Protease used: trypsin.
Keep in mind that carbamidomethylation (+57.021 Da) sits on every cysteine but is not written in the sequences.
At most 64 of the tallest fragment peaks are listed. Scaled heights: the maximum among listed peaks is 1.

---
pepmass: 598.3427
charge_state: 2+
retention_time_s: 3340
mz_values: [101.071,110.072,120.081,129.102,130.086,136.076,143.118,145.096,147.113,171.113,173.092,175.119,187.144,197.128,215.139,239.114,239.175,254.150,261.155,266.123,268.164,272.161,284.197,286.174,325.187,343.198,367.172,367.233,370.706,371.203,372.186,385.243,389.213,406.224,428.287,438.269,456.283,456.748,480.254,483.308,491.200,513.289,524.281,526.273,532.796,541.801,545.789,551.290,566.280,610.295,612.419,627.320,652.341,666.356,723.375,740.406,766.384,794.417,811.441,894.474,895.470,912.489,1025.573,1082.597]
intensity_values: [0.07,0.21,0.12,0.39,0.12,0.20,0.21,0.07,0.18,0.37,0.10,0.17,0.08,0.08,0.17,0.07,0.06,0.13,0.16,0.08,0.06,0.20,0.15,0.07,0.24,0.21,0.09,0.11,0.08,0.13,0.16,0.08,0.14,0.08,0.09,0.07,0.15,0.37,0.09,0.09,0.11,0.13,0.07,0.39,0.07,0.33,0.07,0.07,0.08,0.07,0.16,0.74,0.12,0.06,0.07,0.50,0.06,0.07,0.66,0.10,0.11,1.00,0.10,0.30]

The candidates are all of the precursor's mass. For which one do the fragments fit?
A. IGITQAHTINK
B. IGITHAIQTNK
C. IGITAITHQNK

Candidate C. Matched fragment ions of the b and y series: 13 for A, 13 for B and 19 for C.

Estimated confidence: confident
Fragment assignments: y(8) 912.489, y(5) 627.320, y(7) 811.441, y(6) 740.406, y(1)-H2O 129.102, y(4) 526.273, b(2) 171.113, y(8)++ 456.748, y(10)++ 541.801, y(10) 1082.597, internal GITA 343.198, imm H 110.072, a(2) 143.118, internal GIT 272.161, y(1) 147.113, internal IT 215.139, y(2) 261.155, y(3)-NH3 372.186, b(3) 284.197, b(5) 456.283, y(3) 389.213, internal GIT-H2O 254.150, y(3)-H2O 371.203, y(9)++ 513.289, y(1)-NH3 130.086, y(8)-NH3 895.470, b(4)-H2O 367.233, y(9) 1025.573, y(8)-H2O 894.474, internal TA 173.092, internal ITHQ 480.254, internal THQ 367.172, a(5) 428.287, b(4) 385.243, y(7)++ 406.224, internal IT-H2O 197.128, internal HQ 266.123, internal IT-CO 187.144, y(6)++ 370.706, internal TH 239.114, y(7)-NH3 794.417, internal TA-CO 145.096, y(6)-NH3 723.375, b(5)-H2O 438.269, y(5)-NH3 610.295, y(10)-H2O++ 532.796, imm Q 101.071, internal ITA 286.174, internal ITA-H2O 268.164